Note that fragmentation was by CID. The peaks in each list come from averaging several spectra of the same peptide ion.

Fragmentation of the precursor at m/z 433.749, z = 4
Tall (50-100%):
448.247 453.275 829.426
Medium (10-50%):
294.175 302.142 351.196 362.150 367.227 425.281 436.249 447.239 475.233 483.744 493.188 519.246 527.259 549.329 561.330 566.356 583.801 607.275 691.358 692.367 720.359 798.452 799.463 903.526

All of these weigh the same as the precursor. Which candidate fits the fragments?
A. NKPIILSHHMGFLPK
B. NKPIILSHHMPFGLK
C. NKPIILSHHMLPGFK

Option C. Matched b and y fragment ions: 9 for A, 9 for B and 12 for C.

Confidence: confident, 99%
Peak annotations:
y2 294.175
internal PGF 302.142
y3 351.196
internal SHH 362.150
a4 425.281
b4-NH3 436.249
y4 448.247
b4 453.275
y8-NH3^2+ 475.233
y8^2+ 483.744
internal SHHM 493.188
internal HHML 519.246
y9^2+ 527.259
b5-NH3 549.329
y5 561.330
b5 566.356
y10^2+ 583.801
y6 692.367
y7 829.426
b8 903.526